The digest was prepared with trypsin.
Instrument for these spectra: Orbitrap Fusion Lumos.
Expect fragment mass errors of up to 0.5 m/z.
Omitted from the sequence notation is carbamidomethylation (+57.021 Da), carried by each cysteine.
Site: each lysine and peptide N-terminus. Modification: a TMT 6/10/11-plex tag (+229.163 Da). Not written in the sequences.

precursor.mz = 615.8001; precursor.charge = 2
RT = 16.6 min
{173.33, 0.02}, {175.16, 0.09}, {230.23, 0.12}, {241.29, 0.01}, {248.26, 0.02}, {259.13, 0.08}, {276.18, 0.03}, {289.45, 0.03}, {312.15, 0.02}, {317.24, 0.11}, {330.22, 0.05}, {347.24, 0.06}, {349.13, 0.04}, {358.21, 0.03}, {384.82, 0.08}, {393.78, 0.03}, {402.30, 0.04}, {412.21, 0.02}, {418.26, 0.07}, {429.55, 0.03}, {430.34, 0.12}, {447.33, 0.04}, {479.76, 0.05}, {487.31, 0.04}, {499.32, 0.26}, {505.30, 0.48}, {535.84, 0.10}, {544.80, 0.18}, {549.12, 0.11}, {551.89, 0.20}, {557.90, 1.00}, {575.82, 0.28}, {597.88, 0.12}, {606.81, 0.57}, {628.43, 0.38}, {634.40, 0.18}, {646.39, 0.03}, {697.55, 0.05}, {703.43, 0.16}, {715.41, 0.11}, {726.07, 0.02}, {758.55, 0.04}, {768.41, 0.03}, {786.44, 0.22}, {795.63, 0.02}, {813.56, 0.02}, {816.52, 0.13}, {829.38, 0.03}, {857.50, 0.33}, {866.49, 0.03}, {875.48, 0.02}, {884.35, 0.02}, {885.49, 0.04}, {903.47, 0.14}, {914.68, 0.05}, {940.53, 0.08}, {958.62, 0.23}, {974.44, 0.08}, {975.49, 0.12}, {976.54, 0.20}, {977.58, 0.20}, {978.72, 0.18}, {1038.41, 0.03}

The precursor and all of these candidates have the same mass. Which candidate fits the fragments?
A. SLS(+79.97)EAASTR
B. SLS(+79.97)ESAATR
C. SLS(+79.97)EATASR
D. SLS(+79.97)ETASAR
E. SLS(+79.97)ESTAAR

B: SLS(+79.97)ESAATR. Count of matched b and y ions: 8 for A, 12 for B, 7 for C, 7 for D and 9 for E.

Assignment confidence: 99%
Labelled peaks: 175.16 is y1, 259.13 is y2-NH3, 276.18 is y2, 317.24 is b1, 330.22 is y3-NH3, 347.24 is y3, 402.30 is a2, 412.21 is b2-H2O, 418.26 is y4, 430.34 is b2, 487.31 is y5-H2O, 499.32 is b3-H3PO4, 505.30 is y5, 606.81 is parent-H2O++, 628.43 is b4-H3PO4, 634.40 is y6, 703.43 is y7-H3PO4, 715.41 is b5-H3PO4, 786.44 is b6-H3PO4, 816.52 is y8-H3PO4, 857.50 is b7-H3PO4, 866.49 is b6-H2O, 884.35 is b6, 958.62 is b8-H3PO4, 1038.41 is b8-H2O